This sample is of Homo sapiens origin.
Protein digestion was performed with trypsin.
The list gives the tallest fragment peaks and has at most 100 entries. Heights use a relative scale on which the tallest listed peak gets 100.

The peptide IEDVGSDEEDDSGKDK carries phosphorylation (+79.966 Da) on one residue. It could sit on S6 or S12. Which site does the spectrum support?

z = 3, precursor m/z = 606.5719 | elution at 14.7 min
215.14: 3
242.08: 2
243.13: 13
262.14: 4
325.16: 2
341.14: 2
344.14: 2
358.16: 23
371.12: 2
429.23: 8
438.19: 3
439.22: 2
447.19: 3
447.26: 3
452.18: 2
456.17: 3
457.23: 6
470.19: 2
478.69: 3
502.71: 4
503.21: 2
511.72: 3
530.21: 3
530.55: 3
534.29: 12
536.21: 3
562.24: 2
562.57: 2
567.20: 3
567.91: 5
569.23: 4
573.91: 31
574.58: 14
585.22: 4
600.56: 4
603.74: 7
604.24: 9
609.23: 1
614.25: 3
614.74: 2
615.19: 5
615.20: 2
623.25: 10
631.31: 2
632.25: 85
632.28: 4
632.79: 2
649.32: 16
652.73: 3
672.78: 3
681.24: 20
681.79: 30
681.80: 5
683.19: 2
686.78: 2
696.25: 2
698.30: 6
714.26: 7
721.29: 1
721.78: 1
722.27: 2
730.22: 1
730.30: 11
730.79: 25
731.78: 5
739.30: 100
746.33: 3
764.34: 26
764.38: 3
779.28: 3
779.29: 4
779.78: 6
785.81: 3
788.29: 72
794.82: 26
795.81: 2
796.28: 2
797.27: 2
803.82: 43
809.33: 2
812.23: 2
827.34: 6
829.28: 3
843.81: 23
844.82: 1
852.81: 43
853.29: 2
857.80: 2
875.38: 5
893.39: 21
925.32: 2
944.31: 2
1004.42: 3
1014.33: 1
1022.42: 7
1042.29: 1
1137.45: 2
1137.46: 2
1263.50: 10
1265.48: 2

site: S6 | peptide: IEDVGS[Phospho]DEEDDSGKDK. S6 fits y6+ at 649.32, y7+ at 764.34 and y8+ at 893.39; the alternative, S12, fails to.

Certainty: 0.99
Ion assignments:
y2+: 262.14
y4+: 447.26
y5+: 534.29
y6+: 649.32
y6++: 325.16
y7+: 764.34
y8+: 893.39
y8++: 447.19
y9+: 1022.42
y9++: 511.72
y10+: 1137.45
y10++: 569.23
y11++: 652.73
y13++: 730.79
y14++: 788.29
y15++: 852.81
b2+: 243.13
b3+: 358.16
b4+: 457.23
b6+: 681.24
b7+: 796.28
b8+: 925.32
y6-H2O+: 631.31
y6-NH3+: 632.28
y7-H2O+: 746.33
y8-H2O+: 875.38
y8-H2O++: 438.19
y9-H2O+: 1004.42
y9-H2O++: 502.71
y9-NH3++: 503.21
y11-H3PO4++: 603.74
y12-H3PO4+: 1263.50
y12-H3PO4++: 632.25
y13-H3PO4++: 681.79
y13-H2O++: 721.78
y13-NH3++: 722.27
y14-H3PO4++: 739.30
y14-H2O++: 779.28
y14-NH3++: 779.78
y15-H3PO4++: 803.82
y15-H2O++: 843.81
b4-H2O+: 439.22
b7-H3PO4+: 698.30
b8-H3PO4+: 827.34
a2+: 215.14
a4+: 429.23
prec-H3PO4+++: 573.91
prec-H2O+++: 600.56
internal-EDV: 344.14
y11-H3PO4++ isotope: 604.24